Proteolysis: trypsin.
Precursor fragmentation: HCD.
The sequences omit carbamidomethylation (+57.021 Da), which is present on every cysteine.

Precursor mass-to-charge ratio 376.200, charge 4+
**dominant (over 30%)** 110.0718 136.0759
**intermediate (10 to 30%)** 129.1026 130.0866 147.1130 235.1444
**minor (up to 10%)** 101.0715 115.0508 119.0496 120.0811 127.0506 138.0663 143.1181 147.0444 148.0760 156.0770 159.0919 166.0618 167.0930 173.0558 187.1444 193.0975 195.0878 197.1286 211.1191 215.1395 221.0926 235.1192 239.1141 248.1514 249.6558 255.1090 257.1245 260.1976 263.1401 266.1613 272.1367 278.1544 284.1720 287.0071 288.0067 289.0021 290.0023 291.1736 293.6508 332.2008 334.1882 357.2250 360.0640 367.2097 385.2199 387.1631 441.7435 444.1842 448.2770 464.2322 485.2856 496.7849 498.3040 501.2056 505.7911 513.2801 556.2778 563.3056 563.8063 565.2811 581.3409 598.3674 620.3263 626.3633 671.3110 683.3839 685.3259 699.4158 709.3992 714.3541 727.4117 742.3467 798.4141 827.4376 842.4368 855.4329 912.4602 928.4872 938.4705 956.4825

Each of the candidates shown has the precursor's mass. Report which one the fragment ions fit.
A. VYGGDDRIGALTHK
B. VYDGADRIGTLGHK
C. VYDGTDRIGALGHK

Candidate A.

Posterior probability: 99%
Annotation: Imm-Y (136.08), Imm-H (110.07), a2+ (235.14), y1+ (147.11), y1-H2O+ (129.10), y1-NH3+ (130.09), y2+ (284.17), internal TH (239.11), y2-H2O+ (266.16), y3+ (385.22), y9++ (505.79), internal GG (115.05), y12++ (620.33), y6+ (626.36), internal LT-H2O (197.13), internal LT-CO (187.14), internal YG (221.09), y9-H2O++ (496.78), internal TH-CO (211.12), internal YG-CO (193.10), y4+ (498.30), y3-H2O+ (367.21), internal GDDR (444.18), y4++ (249.66), y10++ 13C (563.81), y8++ (448.28), internal GD (173.06), internal DDR (387.16), internal LT (215.14), internal DR (272.14), y10++ (563.31), b2+ (263.14)